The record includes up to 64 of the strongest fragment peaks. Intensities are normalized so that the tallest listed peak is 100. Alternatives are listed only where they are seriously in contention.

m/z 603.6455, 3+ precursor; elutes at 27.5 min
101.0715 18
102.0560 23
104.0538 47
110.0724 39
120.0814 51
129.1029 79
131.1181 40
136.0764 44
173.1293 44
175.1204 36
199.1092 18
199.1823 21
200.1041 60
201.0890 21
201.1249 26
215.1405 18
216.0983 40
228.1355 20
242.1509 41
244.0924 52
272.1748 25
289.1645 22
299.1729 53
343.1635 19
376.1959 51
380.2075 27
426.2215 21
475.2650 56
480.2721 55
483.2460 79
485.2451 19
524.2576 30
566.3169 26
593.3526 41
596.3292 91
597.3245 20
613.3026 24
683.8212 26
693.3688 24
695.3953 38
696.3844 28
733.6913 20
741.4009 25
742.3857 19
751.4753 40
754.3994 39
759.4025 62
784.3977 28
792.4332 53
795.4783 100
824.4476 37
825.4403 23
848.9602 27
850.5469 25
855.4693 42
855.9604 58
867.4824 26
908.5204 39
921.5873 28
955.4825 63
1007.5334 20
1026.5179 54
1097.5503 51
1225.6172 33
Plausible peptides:
1. LQDQVQAAMEVIGHNR, probability 99%
Modified residues: none | Mass error: +8.1 ppm | Intensity explained: 34% | Backbone bonds with an ion: 13 of 15 | Protein's organism: Acididesulfobacillus acetoxydans | Neutral mass: 1807.915 Da | Order not fixed by the main ion series: L1-Q2, D3-Q4
Assignments:
m/z 101.0715: Imm-Q
m/z 102.0560: Imm-E
m/z 104.0538: Imm-M
m/z 110.0724: Imm-H
m/z 175.1204: y1
m/z 242.1509: b2
m/z 289.1645: y2
m/z 299.1729: int(VQA)
m/z 343.1635: int(DQV)
m/z 426.2215: y3
m/z 483.2460: y4
m/z 485.2451: b4
m/z 596.3292: y5
m/z 613.3026: y11²⁺
m/z 695.3953: y6
m/z 784.3977: y14²⁺
m/z 824.4476: y7
m/z 955.4825: y8
m/z 1026.5179: y9
m/z 1097.5503: y10
m/z 1225.6172: y11

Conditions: Sample origin: Acididesulfobacillus acetoxydans. Sample conditions: strain: DSM 29876; material: cells; medium: anoxic basal medium with glycerol and yeast extract; time: mid-exponential phase; treatment: nitrate as electron acceptor (20 mM nitrate). Proteins were digested with trypsin. Peptides were fragmented with HCD and the spectra were recorded on Orbitrap Exploris 480.